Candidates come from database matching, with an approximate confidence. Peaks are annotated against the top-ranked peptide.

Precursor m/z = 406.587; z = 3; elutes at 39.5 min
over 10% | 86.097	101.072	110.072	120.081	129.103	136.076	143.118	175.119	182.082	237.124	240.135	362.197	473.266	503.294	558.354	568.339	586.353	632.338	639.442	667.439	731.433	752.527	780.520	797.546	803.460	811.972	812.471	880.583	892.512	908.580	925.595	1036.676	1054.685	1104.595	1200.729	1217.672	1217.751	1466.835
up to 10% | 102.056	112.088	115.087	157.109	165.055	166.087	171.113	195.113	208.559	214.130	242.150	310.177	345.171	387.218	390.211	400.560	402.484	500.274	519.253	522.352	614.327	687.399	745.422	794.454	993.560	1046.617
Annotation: {"182.082": "y_1+", "310.177": "y_2+", "157.109": "b_2++", "667.439": "b_6+", "780.520": "b_7+", "908.580": "b_8+", "1036.676": "b_9+", "639.442": "a_6+", "752.527": "a_7+", "880.583": "a_8+", "1217.751": "prec+", "242.150": "internal AAV", "86.097": "immonium L/I", "101.072": "immonium Q", "112.088": "immonium R-NH3", "136.076": "immonium Y"}
Likeliest peptide: RRAAVLIQKY (98%)
Modifications: none
Formula: C55H96N18O13
Share of listed intensity explained: 29%
Observed mass: 1216.739 Da
Stretches of unproven order: A3-L6

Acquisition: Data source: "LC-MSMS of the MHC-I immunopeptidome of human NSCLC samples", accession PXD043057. This one is from Homo sapiens. Sample details: material: lung tumor tissue; clinical group: non-small cell lung carcinoma; extract: MHC class I immunoprecipitation (W6/32), eluted peptides. The peptides were not produced by a protease digestion step. The instrument in this experiment was orbitrap.